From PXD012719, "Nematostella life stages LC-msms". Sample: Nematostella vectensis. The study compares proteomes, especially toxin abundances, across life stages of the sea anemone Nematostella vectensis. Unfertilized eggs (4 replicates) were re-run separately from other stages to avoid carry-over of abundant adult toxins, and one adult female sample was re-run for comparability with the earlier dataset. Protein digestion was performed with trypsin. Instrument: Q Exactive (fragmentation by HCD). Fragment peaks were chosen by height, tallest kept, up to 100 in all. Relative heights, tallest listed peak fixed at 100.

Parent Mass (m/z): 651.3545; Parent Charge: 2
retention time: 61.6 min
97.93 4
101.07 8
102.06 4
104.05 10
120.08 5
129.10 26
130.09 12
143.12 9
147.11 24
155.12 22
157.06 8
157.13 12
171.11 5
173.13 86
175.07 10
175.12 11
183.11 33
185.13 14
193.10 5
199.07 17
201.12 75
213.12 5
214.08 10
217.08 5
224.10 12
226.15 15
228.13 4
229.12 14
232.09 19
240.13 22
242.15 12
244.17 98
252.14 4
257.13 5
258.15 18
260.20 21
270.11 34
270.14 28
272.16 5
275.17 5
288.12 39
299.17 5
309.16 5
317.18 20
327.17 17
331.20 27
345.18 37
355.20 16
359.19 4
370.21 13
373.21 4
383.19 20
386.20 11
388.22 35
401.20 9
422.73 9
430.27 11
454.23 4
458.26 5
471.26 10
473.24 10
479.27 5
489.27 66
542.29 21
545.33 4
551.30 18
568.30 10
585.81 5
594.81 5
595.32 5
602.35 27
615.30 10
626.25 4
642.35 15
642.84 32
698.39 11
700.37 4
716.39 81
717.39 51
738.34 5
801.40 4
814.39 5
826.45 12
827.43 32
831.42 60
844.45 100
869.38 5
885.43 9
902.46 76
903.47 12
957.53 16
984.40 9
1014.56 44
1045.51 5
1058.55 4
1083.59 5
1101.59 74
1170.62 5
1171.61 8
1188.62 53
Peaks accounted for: y1 (147.11), y2 (244.17), y3 (331.20), y4 (388.22), y5 (489.27), y6 (602.35), y7 (716.39), y8 (844.45), y8^2 (422.73), y9 (957.53), y9^2 (479.27), y10 (1014.56), y11 (1101.59), y11^2 (551.30), y12 (1188.62), y12^2 (594.81), b2 (201.12), b4 (345.18), b5 (458.26), b7 (700.37), b11 (1058.55), y1-H2O (129.10), y1-NH3 (130.09), y2-H2O (226.15), y4-H2O (370.21), y5-H2O (471.26), y7-H2O (698.39), y8-H2O (826.45), y8-NH3 (827.43), y11-H2O (1083.59), y11-H2O^2 (542.29), y12-H2O (1170.62), y12-H2O^2 (585.81), b2-H2O (183.11), b3-H2O (270.14), b4-H2O (327.17), b6-H2O (568.30), a2 (173.13), a4 (317.18), a5 (430.27), p-H2O^2 (642.35), p-NH3^2 (642.84), int GL-CO (143.12), int SS-H2O (157.06), int GL (171.11), int SS (175.07), int SSG-H2O (214.08), int NL (228.13), int SSG (232.09), int SGL-H2O (240.13), int LQ (242.15), int SGL (258.15), int LTG (272.16), int GLQ (299.17), int LTGS (359.19), int SGLQ (386.20), Q immonium (101.07), y12^2+i (595.32)
Best hit: ISSGLQNLTGSPK - 99%
Modified residues: none
Precursor error: -3.2 ppm
Intensity explained: 70%
Observed mass: 1300.694 Da